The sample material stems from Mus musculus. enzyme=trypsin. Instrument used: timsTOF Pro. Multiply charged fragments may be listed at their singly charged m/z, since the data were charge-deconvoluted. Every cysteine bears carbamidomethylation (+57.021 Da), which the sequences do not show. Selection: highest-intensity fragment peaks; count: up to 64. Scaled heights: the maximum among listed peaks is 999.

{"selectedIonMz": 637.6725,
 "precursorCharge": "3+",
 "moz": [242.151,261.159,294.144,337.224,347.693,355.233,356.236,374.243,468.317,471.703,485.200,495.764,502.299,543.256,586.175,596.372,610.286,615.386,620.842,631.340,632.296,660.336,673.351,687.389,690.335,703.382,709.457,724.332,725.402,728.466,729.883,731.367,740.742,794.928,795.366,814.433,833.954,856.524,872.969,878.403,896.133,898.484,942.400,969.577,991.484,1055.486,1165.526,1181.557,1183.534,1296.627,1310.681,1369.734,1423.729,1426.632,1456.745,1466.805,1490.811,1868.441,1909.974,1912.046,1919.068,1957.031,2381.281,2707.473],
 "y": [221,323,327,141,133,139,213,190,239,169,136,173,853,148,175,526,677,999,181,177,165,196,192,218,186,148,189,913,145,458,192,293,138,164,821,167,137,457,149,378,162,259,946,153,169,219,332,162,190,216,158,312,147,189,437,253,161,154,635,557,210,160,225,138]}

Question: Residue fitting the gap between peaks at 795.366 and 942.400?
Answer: With a residue mass of 147.035, methionine (M) with oxidation matches the gap of 147.034.

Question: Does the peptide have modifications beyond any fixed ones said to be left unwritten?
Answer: Yes, modified as follows: oxidation on M9 and oxidation on M15.

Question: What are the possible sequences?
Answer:
1. FLIQILQLM(+15.99)ANSTQM(+15.99)K (prob. 0.99)

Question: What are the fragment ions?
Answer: 242.15 is internal IQ, 261.16 is b2, 355.23 is internal LIQ, 356.24 is b3-H2O, 374.24 is b3, 468.32 is internal LIQI, 471.70 is y8²⁺, 502.30 is b4, 610.29 is y5, 615.39 is b5, 724.33 is y6, 728.47 is b6, 731.37 is y7-CH4SO, 795.37 is y7, 856.52 is b7, 878.40 is y8-CH4SO, 942.40 is y8, 991.48 is y9-CH4SO, 1055.49 is y9, 1165.53 is y10-H2O, 1183.53 is y10, 1296.63 is y11

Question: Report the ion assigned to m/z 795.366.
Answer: Ion: y7. m/z: 795.366. Corresponds to the last 7 residues (ANSTQMK), charge 1+.

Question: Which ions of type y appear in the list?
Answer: y5, y6, y7, y8, y9, y10 and y11.